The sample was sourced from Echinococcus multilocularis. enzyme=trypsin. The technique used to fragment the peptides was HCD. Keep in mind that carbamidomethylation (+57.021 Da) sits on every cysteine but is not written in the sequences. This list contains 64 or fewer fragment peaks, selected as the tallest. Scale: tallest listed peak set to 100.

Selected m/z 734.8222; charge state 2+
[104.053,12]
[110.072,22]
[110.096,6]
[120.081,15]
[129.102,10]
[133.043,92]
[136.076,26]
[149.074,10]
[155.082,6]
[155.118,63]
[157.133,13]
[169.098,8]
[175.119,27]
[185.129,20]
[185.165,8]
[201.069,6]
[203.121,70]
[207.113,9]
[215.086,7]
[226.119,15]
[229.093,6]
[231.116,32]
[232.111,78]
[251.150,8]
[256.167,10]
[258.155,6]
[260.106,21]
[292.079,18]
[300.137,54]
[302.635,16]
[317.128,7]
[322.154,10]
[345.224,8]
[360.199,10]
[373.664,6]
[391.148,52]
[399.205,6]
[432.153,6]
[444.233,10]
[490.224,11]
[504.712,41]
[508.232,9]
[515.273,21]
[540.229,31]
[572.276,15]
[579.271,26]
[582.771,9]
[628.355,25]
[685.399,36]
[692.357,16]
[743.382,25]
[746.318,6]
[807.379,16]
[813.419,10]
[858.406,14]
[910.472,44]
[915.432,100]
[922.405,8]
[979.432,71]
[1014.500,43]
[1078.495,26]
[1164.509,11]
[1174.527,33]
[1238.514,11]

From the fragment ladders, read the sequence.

For the precursor at m/z 734.8222 in charge state 2+, the neutral mass is 1467.630 Da.

Stepping through the y ions from the C-terminus, beginning from water plus a proton (19.018):
y1 175.119: +156.101 = R
y2 322.154: +147.035 = M(+15.99)
y3 508.232: +186.078 = W
y4 579.271: +71.039 = A
y5 692.357: +113.086 = L/I
y6 807.379: +115.022 = D
y7 922.405: +115.026 = D
y8 979.432: +57.027 = G
y9 1078.495: +99.063 = V
y10 1238.514: +160.019 = C(+57.02)
Beyond the last y ion, up to the whole peptide (MH+): 230.12 = a gap that may be M + V (this step gives no order)

Starting from a proton (1.007), the b series reads from the N-terminus:
b2 231.116: +230.109 = a gap that may be E + T, or M + V (this step gives no order)
b3 391.148: +160.032 = C(+57.02)
b4 490.224: +99.076 = V

From these steps alone: [230.109]CVGDDLAWM(ox)R. L is written for L/I.

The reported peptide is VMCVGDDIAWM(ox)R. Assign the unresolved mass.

230.109 = VM (calculated 230.109)
Its calculated mass is 1467.631 Da, and the precursor gives 1467.630.

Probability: 0.99
Identified fragments: [(104.053, "immonium M"), (133.043, "immonium C(cam)"), (175.119, "y1"), (203.121, "a2"), (231.116, "b2"), (258.155, "y2-CH4SO"), (317.128, "internal CVG"), (322.154, "y2"), (391.148, "b3"), (432.153, "internal CVGD"), (444.233, "y3-CH4SO"), (490.224, "b4"), (508.232, "y3"), (515.273, "y4-CH4SO"), (579.271, "y4"), (628.355, "y5-CH4SO"), (692.357, "y5"), (743.382, "y6-CH4SO"), (807.379, "y6"), (858.406, "y7-CH4SO"), (915.432, "y8-CH4SO"), (922.405, "y7"), (979.432, "y8"), (1014.500, "y9-CH4SO"), (1078.495, "y9"), (1174.527, "y10-CH4SO"), (1238.514, "y10")]